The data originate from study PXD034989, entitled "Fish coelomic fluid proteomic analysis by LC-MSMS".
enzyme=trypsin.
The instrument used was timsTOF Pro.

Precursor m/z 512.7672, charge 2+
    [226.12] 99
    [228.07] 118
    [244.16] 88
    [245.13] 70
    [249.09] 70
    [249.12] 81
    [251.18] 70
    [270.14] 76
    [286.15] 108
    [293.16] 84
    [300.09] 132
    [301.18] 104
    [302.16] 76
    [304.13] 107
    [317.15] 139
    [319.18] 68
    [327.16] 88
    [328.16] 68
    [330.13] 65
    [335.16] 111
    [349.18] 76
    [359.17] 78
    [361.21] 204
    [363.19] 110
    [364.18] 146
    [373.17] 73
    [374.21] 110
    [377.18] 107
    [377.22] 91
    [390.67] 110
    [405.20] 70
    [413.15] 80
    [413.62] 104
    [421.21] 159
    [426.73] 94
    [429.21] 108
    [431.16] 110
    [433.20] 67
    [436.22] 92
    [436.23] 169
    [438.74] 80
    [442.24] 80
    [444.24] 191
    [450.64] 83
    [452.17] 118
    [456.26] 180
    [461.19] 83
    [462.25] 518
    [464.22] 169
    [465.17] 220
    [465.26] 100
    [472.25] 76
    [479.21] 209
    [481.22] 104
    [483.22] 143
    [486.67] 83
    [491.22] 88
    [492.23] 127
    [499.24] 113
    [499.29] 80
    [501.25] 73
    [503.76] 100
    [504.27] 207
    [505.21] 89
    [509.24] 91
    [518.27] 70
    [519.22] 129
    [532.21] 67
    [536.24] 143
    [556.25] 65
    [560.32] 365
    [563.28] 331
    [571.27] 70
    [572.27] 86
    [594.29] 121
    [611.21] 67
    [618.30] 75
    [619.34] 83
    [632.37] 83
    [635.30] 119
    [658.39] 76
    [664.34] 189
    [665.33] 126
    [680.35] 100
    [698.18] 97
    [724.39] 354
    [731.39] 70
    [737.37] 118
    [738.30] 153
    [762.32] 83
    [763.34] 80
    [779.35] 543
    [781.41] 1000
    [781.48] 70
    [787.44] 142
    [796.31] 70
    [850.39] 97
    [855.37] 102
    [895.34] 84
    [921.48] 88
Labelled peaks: 781.41 (y7), 779.35 (b7), 462.25 (y4), 724.39 (y6), 563.28 (b5), 479.21 (internal YVTD), 361.21 (y3), 444.24 (y4-H2O), 664.34 (b6), 421.21 (internal GYVT), 503.76 (prec-H2O^2+), 226.12 (b2-H2O), 762.32 (b7-NH3), 349.18 (internal KGY)
Top hit: DKGYVTDVK
Est. probability: 99%
Elemental formula: C45H73N11O16
Precursor error: -3.7 ppm
Backbone bonds with an ion: 5 of 8
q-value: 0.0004
Residues the ladder does not order: D1-K2, Y4-V5, V8-K9